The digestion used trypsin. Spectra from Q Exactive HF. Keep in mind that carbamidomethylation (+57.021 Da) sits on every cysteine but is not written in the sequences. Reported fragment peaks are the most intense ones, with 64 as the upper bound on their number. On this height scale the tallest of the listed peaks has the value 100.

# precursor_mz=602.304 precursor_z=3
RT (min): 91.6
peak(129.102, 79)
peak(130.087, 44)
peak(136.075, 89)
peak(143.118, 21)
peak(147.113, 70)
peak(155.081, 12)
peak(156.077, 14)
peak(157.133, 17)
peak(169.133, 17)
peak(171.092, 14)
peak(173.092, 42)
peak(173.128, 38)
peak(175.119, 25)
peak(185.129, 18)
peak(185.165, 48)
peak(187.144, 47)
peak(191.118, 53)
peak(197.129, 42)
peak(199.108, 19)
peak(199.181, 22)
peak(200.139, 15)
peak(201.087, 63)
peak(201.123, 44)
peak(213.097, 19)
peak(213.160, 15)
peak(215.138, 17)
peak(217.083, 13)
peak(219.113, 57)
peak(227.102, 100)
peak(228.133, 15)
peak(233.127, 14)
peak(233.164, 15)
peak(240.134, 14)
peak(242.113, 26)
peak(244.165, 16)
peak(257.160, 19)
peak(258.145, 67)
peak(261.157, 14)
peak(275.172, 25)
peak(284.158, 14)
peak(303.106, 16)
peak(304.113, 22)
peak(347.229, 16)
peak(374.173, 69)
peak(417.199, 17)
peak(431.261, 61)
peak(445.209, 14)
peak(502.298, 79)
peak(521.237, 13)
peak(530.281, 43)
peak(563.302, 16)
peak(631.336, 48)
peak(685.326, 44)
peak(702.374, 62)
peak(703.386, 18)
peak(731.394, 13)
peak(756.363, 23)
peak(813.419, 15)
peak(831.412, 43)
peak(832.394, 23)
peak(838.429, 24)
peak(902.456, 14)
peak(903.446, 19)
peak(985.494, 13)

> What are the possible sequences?
LSTDLPEFAEAEAGVQK (firm, 99%)

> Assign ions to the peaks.
129.102 y1-H2O, 130.087 y1-NH3, 147.113 y1, 173.128 a2, 201.123 b2, 228.133 int AGV, 257.160 y2-H2O, 258.145 y2-NH3, 275.172 y2, 284.158 b3-H2O, 304.113 int STD, 374.173 int PEF, 417.199 b4, 431.261 y4, 445.209 int PEFA, 502.298 y5, 530.281 b5, 631.336 y6, 702.374 y7, 703.386 y7 13C, 813.419 y8-H2O, 831.412 y8, 902.456 y9, 903.446 b8

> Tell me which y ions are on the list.
y1, y2, y4, y5, y6, y7, y8 and y9.

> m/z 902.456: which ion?
The signal at m/z 902.456 is annotated y9: the last 9 residues (AEAEAGVQK), charge 1+.

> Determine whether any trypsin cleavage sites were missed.
No, none.

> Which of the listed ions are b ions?
b2, b4, b5 and b8.